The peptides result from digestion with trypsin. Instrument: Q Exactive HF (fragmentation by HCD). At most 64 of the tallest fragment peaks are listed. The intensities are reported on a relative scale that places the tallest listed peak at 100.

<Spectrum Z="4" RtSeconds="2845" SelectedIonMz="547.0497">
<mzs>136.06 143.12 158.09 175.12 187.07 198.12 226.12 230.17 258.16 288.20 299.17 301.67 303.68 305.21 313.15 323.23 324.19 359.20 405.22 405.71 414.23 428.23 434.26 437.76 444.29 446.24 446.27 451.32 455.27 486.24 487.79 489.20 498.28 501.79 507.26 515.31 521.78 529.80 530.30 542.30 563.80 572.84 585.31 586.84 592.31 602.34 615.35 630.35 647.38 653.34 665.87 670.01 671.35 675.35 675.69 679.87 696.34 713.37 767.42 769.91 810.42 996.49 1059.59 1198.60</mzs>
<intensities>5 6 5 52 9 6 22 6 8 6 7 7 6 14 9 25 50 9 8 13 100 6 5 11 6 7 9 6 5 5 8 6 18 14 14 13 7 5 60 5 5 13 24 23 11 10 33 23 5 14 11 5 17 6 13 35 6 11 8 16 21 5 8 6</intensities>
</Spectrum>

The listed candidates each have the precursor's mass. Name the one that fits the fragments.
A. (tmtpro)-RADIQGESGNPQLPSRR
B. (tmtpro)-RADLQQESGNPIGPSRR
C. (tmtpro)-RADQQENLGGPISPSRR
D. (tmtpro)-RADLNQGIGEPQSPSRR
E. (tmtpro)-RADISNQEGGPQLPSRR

It's D: (tmtpro)-RADLNQGIGEPQSPSRR.

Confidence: 99%
Peak labels: 414.23 = y7++; 530.30 = b7++; 175.12 = y1; 324.19 = b3++; 679.87 = b10++; 615.35 = b9++; 585.31 = y5-NH3; 586.84 = b8++; 630.35 = b3-NH3; 226.12 = PQ internal; 810.42 = y7-NH3; 498.28 = y4-NH3; 769.91 = y14++; 305.21 = intact tag; 507.26 = y9++; 653.34 = PQSPSR internal; 501.79 = b6++; 515.31 = y4; 405.71 = y7-NH3++; 713.37 = y13++; 437.76 = b5++; 592.31 = y11++; 602.34 = y5; 313.15 = PQS internal; 187.07 = AD internal; 258.16 = y4++; 1059.59 = b7; 405.22 = y7-H2O++; 521.78 = b7-NH3++; 299.17 = QGI internal; 301.67 = y5++; 428.23 = SPSR internal; 198.12 = PQ-CO internal; 563.80 = y10++; 996.49 = y9-NH3; 158.09 = y1-NH3; 647.38 = b3